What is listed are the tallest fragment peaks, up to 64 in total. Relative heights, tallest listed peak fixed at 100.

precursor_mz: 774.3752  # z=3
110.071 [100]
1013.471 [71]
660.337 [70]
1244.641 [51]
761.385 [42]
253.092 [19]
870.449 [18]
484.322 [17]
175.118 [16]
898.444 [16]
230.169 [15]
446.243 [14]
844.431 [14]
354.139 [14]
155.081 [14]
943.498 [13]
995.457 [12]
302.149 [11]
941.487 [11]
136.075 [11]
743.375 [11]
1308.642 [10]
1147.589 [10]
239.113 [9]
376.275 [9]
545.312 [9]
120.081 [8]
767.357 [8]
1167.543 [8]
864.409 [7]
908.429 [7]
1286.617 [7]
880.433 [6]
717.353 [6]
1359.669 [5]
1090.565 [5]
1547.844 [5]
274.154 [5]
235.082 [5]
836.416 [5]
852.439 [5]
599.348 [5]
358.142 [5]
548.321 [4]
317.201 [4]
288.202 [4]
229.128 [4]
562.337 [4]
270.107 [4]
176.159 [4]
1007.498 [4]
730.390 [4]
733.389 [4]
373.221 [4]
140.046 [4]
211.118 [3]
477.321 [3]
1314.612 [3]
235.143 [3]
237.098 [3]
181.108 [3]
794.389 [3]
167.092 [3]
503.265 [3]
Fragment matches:
y1 +R 175.118
y2 +L 288.202
y4 +M[Oxidation]I 548.321
y6 +MD 794.389
y7 +N 908.429
y8 +V 1007.498
y11 +PGF 1308.642
b1 +[TMT6plex]-S 317.201
b2 +E 446.243
b3 +V 545.312
b4 +D 660.337
b5 +T 761.385
b6 +H 898.444
b7 +D 1013.471
b9 +PG 1167.543
b10 +F 1314.612
y4-CH4SO 484.322
y5-CH4SO 599.348
y6-CH4SO 730.390
y7-CH4SO 844.431
y8-CH4SO 943.498
y9-CH4SO 1090.565
y10-CH4SO 1147.589
y11-CH4SO 1244.641
y12-CH4SO 1359.669
b5-H2O 743.375
b6-H2O 880.433
b7-H2O 995.457
a5 733.389
a6 870.449
a10 1286.617
internal-PG 155.081
internal-TH-CO 211.118
internal-TH 239.113
internal-HD 253.092
internal-DPG 270.107
internal-PGF 302.149
internal-DTH 354.139
imm(H) 110.071
imm(F) 120.081
whole tag 230.169
Proposed peptide: [TMT6plex]-SEVDTHDPGFVNMDM[Oxidation]ILR
How sure: 95%
Modifications: a TMT 6/10/11-plex tag on the N-terminus and oxidation on M15 | Formula: C96[13C]4H158N25[15N]O33S2 | Monoisotopic mass: 2320.1031 Da | Backbone bonds with an ion: 14 of 17 | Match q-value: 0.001 | Protein: Uncharacterized protein (NEMVEDRAFT_v1g221241, A7T272) | Location: 572-589

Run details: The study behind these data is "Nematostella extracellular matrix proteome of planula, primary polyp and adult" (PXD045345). organism=Nematostella vectensis. Sample details: material: decellularized mesoglea (extracellular matrix). The protease used was trypsin. The instrument in this experiment was Q Exactive.